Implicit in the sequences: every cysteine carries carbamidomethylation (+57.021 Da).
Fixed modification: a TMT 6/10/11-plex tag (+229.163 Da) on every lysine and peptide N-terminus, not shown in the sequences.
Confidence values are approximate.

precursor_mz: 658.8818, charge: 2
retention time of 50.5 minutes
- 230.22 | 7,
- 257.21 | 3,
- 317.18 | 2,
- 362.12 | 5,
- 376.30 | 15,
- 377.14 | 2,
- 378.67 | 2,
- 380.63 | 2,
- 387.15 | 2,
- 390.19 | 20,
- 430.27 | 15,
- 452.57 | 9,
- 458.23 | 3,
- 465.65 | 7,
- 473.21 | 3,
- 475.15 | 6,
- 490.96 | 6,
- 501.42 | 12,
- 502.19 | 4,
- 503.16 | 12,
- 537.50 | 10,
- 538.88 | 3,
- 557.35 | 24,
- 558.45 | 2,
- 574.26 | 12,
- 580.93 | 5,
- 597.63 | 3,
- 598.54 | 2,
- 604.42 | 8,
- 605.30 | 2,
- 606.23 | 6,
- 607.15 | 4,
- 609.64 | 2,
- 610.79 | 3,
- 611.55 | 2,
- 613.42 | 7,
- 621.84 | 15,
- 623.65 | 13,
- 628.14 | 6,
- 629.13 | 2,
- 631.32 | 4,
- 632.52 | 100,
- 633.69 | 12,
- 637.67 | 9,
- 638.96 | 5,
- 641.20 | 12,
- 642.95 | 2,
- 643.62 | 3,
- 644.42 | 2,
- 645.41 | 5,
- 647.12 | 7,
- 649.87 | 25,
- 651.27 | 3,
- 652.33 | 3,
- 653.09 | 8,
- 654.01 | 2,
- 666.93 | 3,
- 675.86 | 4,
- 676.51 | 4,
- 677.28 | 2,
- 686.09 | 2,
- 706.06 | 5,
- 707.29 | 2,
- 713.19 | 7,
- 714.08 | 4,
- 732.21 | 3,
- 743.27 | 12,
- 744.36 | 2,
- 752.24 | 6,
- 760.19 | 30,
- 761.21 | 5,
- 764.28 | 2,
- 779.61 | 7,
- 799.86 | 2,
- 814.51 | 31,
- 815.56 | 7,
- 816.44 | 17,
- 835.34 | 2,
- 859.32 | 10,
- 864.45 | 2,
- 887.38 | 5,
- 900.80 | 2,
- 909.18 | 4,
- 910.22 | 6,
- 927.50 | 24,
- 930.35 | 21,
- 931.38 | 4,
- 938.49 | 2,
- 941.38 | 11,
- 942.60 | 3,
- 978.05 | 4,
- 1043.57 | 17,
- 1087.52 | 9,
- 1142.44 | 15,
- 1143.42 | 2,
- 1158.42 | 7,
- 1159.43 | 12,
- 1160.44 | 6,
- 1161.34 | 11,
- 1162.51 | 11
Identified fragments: 814.51: y8, 760.19: b5, 649.87: precursor-H2O++, 557.35: y5, 927.50: y9, 930.35: b7, 390.19: b1, 1043.57: b8, 1142.44: b9, 503.16: b2, 574.26: b3, 743.27: y7, 859.32: b6, 613.42: b4-H2O, 815.56: y8 M+1, 475.15: a2, 362.12: a1, 761.21: b5 M+1, 631.32: b4, 931.38: b7 M+1, 458.23: y4, 744.36: y7 M+1, 558.45: y5 M+1, 387.15: y3, 1143.42: b9 M+1
ID: CIAGEVAIVR - 99%
Modified residues: only the fixed ones
Molecular formula: C54[13C]4H102N15[15N]O16S
Calculated mass: 1315.7485 Da
Mass error: +0.4 ppm
Bond coverage: 9 of 9
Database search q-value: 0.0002
Source protein: DmX-like protein 2 (Dmxl2, Q8BPN8)
Order not fixed by the main ion series: none

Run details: Sampled organism(s): Mus musculus. The protein sample was treated with trypsin for digestion. The experiment used CID for fragmentation. Fragment m/z values are accurate only to about 0.5.